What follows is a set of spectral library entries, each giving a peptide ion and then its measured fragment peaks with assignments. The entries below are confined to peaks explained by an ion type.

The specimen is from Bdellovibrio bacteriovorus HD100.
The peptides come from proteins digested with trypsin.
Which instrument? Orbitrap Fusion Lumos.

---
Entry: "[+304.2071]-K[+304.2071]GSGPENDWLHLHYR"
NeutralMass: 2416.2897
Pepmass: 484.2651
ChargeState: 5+
peaks:
  - [838.466, 114, "y6"]
  - [725.382, 273, "y5"]
  - [691.834, 22, "y10^2+"]
  - [682.827, 76, "y10-H2O^2+"]
  - [627.311, 51, "y9^2+"]
  - [618.796, 32, "y9-NH3^2+"]
  - [588.324, 222, "y4"]
  - [582.846, 66, "b6^2+"]
  - [570.289, 40, "y8^2+"]
  - [512.776, 60, "y7^2+"]
  - [504.264, 24, "y7-NH3^2+"]
  - [475.240, 188, "y3"]
  - [469.798, 1000, "b4^2+"]
  - [460.793, 88, "b4-H2O^2+"]
  - [441.288, 205, "b3^2+"]
  - [432.282, 101, "b3-H2O^2+"]
  - [419.737, 52, "y6^2+"]
  - [397.772, 94, "b2^2+"]
  - [369.261, 113, "b1^2+"]
  - [363.195, 122, "y5^2+"]
  - [338.181, 74, "y2"]
  - [305.213, 29, "intact tag"]
  - [251.149, 50, "int. LH"]
  - [227.102, 23, "int. PE"]
  - [223.155, 23, "int. LH-CO"]
  - [175.119, 49, "y1"]
  - [159.091, 93, "immonium W"]
  - [110.071, 72, "immonium H"]
Assignment confidence: firm